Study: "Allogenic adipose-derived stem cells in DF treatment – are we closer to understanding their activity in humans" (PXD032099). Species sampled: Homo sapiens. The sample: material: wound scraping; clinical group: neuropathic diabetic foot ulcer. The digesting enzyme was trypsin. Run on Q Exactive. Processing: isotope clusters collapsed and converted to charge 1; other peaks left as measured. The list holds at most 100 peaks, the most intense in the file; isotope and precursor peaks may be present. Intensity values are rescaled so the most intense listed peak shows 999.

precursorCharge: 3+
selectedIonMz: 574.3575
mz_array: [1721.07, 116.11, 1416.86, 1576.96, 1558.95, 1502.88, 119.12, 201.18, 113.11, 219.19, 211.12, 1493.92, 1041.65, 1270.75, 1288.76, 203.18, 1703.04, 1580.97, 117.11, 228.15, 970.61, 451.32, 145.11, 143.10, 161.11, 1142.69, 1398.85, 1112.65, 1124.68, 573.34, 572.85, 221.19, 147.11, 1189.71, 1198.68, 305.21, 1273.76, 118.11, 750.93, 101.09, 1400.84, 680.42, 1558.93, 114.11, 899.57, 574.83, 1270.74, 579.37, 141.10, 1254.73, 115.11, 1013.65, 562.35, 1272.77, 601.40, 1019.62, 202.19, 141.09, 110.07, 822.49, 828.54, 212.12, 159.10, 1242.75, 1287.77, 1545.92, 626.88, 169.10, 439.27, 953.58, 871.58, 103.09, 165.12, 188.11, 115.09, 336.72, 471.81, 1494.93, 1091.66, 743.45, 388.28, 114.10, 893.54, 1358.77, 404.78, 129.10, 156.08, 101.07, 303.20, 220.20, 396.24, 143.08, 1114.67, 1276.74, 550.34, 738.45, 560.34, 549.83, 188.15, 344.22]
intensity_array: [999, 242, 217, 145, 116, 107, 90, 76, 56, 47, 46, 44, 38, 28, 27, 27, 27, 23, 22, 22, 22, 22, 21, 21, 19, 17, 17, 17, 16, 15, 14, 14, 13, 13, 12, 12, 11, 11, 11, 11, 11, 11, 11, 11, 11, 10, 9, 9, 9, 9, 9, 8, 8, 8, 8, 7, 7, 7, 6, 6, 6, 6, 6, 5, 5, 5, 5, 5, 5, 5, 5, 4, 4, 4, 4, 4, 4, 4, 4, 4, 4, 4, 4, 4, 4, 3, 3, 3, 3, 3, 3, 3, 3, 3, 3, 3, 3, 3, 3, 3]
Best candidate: ARPAK[iTRAQ8plex]AAATQK[iTRAQ8plex], probability 90%
Theoretical neutral mass: 1720.0569 Da | Precursor error: -3.6 ppm | Source protein: Fibrinogen beta chain (FGB, P02675) | Residues: 73-83 | Taxon: Homo sapiens | Observed mass: 1720.051 Da
Annotated peaks: imm Q (101.07), reporter (113.11), reporter (114.11), reporter (115.11), reporter (116.11), reporter (117.11), reporter (118.11), reporter (119.12), b2-NH3 (211.12), b2-NH3 iso1 (212.12), b2 (228.15), intact tag (305.21), b4 (396.24), y1 (451.32), y2-NH3 (562.35), y2 (579.37), b10-H2O++ (626.88), y3 (680.42), y5 (822.49), b5 (828.54), a6 (871.58), y6 (893.54), b6 (899.57), b7-NH3 (953.58), b7 (970.61), a8 (1013.65), b8 (1041.65), b9-H2O (1124.68), b9 (1142.69), a10 (1242.75), b10 (1270.75), y9 (1493.92), y9 iso1 (1494.93), precursor (1721.07)